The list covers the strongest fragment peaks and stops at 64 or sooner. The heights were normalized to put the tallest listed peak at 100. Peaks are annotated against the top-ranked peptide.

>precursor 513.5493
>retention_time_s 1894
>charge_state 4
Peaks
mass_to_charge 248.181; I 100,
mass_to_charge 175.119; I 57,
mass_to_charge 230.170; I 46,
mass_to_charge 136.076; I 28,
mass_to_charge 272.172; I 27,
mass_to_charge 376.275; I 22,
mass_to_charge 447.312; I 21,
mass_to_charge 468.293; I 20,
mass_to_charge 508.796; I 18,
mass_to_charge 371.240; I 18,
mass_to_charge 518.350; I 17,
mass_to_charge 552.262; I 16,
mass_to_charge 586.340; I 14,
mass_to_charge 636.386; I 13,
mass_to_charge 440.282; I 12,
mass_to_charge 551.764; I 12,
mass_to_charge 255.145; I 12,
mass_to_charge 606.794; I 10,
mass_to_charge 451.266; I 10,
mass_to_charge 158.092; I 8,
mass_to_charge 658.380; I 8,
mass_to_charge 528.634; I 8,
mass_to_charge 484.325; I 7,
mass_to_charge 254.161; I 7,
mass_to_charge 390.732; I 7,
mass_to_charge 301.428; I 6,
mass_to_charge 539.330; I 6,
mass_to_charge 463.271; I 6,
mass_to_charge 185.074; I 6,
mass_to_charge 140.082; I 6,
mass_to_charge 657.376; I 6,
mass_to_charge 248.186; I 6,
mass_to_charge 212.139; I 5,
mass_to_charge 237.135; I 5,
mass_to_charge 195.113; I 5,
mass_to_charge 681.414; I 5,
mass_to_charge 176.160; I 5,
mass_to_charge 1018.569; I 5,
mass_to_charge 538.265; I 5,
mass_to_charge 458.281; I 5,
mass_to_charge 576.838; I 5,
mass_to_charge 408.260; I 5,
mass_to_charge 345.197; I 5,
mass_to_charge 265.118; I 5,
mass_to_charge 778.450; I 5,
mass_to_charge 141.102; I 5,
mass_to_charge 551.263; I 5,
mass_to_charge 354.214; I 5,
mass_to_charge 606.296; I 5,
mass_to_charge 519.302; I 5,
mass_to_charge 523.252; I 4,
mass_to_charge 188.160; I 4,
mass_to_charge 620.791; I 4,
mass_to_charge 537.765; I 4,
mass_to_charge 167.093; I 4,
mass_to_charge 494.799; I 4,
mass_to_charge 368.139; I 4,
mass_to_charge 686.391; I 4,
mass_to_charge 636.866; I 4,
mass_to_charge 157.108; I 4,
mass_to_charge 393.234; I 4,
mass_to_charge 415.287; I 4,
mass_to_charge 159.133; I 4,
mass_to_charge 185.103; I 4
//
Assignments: 175.119 = y1+ +R, 371.240 = y3+ +PV, 468.293 = y4+ +P, 539.330 = y5+ +A, 636.386 = y6+ +P, 1018.569 = y10+, 390.732 = b5++, 528.634 = b13+++, 157.108 = y1-H2O+, 158.092 = y1-NH3+, 354.214 = y3-NH3+, 451.266 = y4-NH3+, 440.282 = b2-NH3+, 508.796 = b7-NH3++, 230.170 = whole tag
Sequence: [+229.1629]-ARPPEPRPPSTPAPPVR
Estimated probability: 90%
PTMs: a TMT 6/10/11-plex tag on the N-terminus; Monoisotopic mass: 2050.1639 Da; Error: +2.1 ppm; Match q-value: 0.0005

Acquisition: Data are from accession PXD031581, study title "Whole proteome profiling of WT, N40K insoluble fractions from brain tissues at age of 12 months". Taxon: Mus musculus. Experimental condition: run type: fraction series; material: hippocampus; time: 12 months of age; extract: RIPA-insoluble fraction (8 M urea, 2% SDS); tmt mix: wild type and N40K transgenic; fraction: 32. The digest was prepared with trypsin. Instrument used: Q Exactive HF. Fragmentation used: HCD.